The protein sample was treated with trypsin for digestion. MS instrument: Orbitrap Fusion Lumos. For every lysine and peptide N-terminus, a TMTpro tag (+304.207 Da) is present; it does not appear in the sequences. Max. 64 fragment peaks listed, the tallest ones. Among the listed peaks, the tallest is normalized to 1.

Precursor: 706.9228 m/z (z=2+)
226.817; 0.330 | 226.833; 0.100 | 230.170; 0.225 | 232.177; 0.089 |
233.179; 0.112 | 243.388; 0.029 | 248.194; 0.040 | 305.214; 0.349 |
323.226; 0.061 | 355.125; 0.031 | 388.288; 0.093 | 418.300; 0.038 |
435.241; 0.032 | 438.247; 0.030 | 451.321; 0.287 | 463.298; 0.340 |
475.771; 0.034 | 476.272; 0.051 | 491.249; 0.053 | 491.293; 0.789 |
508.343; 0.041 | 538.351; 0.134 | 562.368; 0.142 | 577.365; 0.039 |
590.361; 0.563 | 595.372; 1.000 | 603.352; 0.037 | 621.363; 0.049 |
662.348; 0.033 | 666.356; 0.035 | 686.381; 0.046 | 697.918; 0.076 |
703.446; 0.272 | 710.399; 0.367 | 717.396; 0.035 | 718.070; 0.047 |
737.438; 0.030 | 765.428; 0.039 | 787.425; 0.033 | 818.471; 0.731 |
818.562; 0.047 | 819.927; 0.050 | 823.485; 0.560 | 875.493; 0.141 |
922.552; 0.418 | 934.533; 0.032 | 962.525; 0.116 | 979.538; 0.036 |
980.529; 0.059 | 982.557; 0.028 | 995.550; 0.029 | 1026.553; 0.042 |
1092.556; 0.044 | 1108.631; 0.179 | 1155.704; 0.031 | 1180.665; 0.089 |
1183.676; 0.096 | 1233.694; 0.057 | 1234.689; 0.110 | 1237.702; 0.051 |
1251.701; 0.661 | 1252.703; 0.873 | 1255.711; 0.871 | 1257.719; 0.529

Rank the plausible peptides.
WVLN(deam)GSK
Certainty: firm
Close rivals: none found

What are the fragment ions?
305.214 → whole tag
451.321 → y(1)
463.298 → a(1)
491.293 → b(1)
538.351 → y(2)
562.368 → a(2)
577.365 → y(3)-H2O
590.361 → b(2)
595.372 → y(3)
697.918 → p-H2O++
703.446 → b(3)
710.399 → y(4)
818.471 → b(4)
823.485 → y(5)
875.493 → b(5)
922.552 → y(6)
934.533 → a(6)
962.525 → b(6)

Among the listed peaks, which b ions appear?
b1, b2, b3, b4, b5 and b6.

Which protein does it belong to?
Short/branched chain specific acyl-CoA dehydrogenase, mitochondrial (Bd1973, Q6MLN4), residues 156 to 162.

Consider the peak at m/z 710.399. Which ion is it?
The identity of the m/z 710.399 peak is y(4): the last 4 residues (NGSK), charge 1+.